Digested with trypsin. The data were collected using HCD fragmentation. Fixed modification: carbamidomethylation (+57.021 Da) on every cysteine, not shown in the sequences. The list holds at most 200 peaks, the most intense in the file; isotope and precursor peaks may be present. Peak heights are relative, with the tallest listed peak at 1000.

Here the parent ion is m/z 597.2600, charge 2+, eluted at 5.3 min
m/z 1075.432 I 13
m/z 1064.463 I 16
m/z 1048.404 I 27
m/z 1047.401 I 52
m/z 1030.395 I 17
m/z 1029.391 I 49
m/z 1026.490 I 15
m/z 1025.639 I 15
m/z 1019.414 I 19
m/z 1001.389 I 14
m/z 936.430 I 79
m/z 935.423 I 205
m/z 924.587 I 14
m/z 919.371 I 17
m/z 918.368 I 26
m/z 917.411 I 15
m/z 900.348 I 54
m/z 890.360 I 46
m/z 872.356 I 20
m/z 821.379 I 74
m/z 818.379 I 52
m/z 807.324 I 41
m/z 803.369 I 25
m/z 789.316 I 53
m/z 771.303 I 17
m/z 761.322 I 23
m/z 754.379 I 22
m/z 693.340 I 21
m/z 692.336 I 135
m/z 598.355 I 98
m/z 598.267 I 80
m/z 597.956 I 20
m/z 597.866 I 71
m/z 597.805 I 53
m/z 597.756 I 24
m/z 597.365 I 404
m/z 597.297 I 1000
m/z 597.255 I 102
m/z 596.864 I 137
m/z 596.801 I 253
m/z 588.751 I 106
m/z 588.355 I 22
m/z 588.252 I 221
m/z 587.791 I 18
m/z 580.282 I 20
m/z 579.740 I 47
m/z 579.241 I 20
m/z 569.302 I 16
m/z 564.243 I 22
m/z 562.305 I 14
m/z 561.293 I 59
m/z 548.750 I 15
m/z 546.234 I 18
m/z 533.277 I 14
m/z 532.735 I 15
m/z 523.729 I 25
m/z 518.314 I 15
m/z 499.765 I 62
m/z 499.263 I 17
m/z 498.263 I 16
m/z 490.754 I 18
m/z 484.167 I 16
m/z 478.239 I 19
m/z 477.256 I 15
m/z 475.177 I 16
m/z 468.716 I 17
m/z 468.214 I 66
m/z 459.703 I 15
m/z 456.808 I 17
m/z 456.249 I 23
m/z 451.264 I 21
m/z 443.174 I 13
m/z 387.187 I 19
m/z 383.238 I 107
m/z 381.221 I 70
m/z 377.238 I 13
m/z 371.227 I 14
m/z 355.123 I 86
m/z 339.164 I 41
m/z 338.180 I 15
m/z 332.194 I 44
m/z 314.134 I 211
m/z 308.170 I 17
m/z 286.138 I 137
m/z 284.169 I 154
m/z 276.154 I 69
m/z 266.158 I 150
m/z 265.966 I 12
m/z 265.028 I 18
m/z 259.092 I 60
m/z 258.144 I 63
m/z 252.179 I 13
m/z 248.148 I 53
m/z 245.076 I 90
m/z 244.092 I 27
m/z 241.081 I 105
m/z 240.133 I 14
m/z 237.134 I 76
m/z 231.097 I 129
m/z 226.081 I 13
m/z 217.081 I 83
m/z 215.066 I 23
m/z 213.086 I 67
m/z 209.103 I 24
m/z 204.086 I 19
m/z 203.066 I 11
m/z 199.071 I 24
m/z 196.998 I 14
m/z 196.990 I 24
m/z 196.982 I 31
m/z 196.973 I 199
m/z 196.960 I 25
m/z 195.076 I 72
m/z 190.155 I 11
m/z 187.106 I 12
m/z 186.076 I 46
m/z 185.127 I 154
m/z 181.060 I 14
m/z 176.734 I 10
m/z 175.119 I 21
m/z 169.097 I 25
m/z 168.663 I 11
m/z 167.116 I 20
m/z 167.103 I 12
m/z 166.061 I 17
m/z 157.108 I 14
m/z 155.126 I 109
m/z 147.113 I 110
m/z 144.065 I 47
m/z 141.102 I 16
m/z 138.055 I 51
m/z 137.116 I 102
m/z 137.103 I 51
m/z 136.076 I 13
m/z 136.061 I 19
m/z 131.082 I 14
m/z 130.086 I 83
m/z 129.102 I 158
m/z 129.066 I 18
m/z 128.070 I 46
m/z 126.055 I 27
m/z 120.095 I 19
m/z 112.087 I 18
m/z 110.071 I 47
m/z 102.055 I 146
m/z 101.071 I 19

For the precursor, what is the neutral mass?
It comes to 1192.505 Da, via (m/z − 1.00728) × 2.

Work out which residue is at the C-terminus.
K (lysine).

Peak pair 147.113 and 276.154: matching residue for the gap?
Subtraction gives 129.041, which matches the residue mass of glutamate (E) (129.043).

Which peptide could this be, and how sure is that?
EENEMREEK
Confidence: almost certain

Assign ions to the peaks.
m/z 102.055: a1
m/z 112.087: imm. R-NH3
m/z 129.102: y1-H2O
m/z 130.086: y1-NH3
m/z 147.113: y1
m/z 231.097: a2
m/z 241.081: b2-H2O
m/z 258.144: y2-H2O
m/z 259.092: b2
m/z 276.154: y2
m/z 355.123: b3-H2O
m/z 387.187: y3-H2O
m/z 459.703: y7-NH3++
m/z 468.214: y7++
m/z 468.716: y7++ 13C
m/z 484.167: b4-H2O
m/z 523.729: y8-H2O++
m/z 532.735: y8++
m/z 546.234: int EMRE
m/z 561.293: y4
m/z 588.252: precursor-H2O++
m/z 588.751: precursor-H2O++ 13C
m/z 597.255: precursor++
m/z 597.756: precursor++ 13C
m/z 692.336: y5
m/z 693.340: y5 13C
m/z 761.322: a6
m/z 771.303: b6-H2O
m/z 789.316: b6
m/z 803.369: y6-H2O
m/z 821.379: y6
m/z 900.348: b7-H2O
m/z 917.411: y7-H2O
m/z 935.423: y7
m/z 936.430: y7 13C
m/z 1029.391: b8-H2O
m/z 1030.395: b8-H2O 13C
m/z 1047.401: b8
m/z 1048.404: b8 13C
m/z 1064.463: y8

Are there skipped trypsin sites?
Yes: after R6 (1 in all).